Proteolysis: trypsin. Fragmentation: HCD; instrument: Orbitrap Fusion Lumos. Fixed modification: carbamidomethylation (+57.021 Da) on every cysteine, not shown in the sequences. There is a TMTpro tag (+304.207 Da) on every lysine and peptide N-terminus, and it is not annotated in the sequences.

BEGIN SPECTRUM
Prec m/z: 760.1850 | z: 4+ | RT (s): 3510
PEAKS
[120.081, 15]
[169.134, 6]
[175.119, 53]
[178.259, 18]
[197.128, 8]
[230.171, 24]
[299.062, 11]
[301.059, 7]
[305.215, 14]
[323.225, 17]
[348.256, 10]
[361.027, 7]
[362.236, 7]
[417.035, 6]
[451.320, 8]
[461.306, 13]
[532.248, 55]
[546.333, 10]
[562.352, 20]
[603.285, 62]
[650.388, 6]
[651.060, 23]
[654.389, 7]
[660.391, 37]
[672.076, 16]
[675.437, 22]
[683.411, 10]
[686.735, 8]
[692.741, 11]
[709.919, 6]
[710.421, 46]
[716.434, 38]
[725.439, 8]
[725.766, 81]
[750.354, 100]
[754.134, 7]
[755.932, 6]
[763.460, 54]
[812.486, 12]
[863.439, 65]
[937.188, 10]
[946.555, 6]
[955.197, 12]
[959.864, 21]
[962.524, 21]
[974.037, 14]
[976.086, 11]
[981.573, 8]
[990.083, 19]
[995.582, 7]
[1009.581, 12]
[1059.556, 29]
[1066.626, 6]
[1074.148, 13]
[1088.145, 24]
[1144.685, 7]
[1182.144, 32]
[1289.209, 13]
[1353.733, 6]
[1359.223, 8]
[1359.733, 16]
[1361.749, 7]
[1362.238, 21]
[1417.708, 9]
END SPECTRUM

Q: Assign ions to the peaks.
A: 175.12 y1 +R, 532.25 y5, 603.29 y6 +A, 750.35 y7 +F, 863.44 y8 +I, 1059.56 y10 +PV, 1417.71 y14, 974.04 y16(2+) +PK, 1182.14 y19(2+) +PYR, 1289.21 y21(2+) +TI, 362.24 b1 +G, 461.31 b2 +V, 562.35 b3 +T, 675.44 b4 +I, 546.33 b7(2+) +PYR, 990.08 b13(2+), 660.39 b13(3+), 692.74 b14(3+) +P, 1088.15 b15(2+) +V, 725.77 b15(3+), 1144.69 b16(2+) +I, 763.46 b16(3+), 812.49 b17(3+) +F, 955.20 b22(3+), 981.57 b13-NH3(2+), 755.93 p-NH3(4+), 169.13 PV-CO internal, 197.13 PV internal, 120.08 immonium F, 305.22 intact tag

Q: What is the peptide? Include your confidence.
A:
1) GVTIPYRPKPSSSPVIFAGGQDR: 0.99